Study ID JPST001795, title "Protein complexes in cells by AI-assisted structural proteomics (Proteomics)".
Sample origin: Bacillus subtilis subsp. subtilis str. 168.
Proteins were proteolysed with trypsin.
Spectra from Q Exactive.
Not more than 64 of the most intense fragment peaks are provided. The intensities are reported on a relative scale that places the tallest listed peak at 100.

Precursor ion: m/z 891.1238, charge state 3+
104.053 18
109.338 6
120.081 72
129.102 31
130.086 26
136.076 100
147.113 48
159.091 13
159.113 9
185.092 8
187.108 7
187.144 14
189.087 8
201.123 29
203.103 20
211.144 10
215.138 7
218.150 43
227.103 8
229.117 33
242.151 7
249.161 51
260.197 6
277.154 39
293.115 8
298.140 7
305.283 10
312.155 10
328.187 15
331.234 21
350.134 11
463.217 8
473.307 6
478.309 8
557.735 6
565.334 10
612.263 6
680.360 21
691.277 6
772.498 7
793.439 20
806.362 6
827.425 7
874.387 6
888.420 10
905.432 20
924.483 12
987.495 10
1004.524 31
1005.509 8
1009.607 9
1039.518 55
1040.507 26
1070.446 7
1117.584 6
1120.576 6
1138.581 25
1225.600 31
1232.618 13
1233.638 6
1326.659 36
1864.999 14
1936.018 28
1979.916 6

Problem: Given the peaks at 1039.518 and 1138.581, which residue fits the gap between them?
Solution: Measured gap 99.063 versus residue mass 99.068: a match to valine (V).

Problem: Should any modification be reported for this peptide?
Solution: Modifications to report: none.

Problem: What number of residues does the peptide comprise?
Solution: 25 residues in total.

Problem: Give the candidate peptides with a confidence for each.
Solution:
#1 IYETGANGVVIDLTSVDMIDSFIAK 99%

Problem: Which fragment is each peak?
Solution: 147.11 -> y1, 218.15 -> y2, 331.23 -> y3, 478.31 -> y4, 565.33 -> y5, 680.36 -> y6, 793.44 -> y7, 924.48 -> y8, 1039.52 -> y9, 1138.58 -> y10, 1225.60 -> y11, 1326.66 -> y12, 277.15 -> b2, 806.36 -> b8, 905.43 -> b9, 1117.58 -> b11, 1232.62 -> b12, 129.10 -> y1-H2O, 130.09 -> y1-NH3, 201.12 -> y2-NH3, 1120.58 -> y10-H2O, 888.42 -> b9-NH3, 987.50 -> b10-NH3, 249.16 -> a2, 159.11 -> internal-SV-CO, 187.11 -> internal-SV, 187.14 -> internal-LT-CO, 189.09 -> internal-TS, 215.14 -> internal-LT, 229.12 -> internal-ID, 293.12 -> internal-YE, 328.19 -> internal-VID, 350.13 -> internal-DSF, 463.22 -> internal-IDSF, 104.05 -> imm. M, 120.08 -> imm. F, 136.08 -> imm. Y

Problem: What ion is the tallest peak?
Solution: For m/z 136.076, the assignment is imm. Y: the immonium ion of tyrosine.

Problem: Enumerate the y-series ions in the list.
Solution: y1, y2, y3, y4, y5, y6, y7, y8, y9, y10, y11 and y12.